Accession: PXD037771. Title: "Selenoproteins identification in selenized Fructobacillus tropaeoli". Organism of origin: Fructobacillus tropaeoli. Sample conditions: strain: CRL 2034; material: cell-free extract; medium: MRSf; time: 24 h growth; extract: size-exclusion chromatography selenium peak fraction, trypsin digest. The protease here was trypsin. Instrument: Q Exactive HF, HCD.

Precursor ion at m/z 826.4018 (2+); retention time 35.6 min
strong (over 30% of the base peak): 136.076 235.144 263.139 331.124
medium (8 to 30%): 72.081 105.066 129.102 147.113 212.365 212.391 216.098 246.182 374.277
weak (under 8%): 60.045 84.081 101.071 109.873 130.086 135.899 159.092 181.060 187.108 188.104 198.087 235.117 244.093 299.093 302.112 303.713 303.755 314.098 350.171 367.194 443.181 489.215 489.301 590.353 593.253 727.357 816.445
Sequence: YVSQDWGPETDKVK [high]
Modified residues: none | Calculated monoisotopic mass: 1650.7890 Da | Mass error: +0.1 ppm | Bond coverage: 9 of 13 | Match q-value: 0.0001 | Source protein: Ribonucleoside-diphosphate reductase (FTRO_0060910, A0A3F3H4H7) | Position in protein: 533-546 | Taxon: Fructobacillus tropaeoli
Peak annotations: 147.113 y1, 246.182 y2, 374.277 y3, 489.301 y4, 590.353 y5, 816.445 y7, 263.139 b2, 350.171 b3, 593.253 b5, 129.102 y1-H2O, 130.086 y1-NH3, 235.144 a2, 187.108 internal VS, 188.104 internal SQ-CO, 198.087 internal SQ-H2O, 216.098 internal SQ, 244.093 internal QD, 302.112 internal DW, 331.124 internal SQD, 60.045 immonium S, 72.081 immonium V, 84.081 immonium K-NH3, 101.071 immonium Q, 136.076 immonium Y, 159.092 immonium W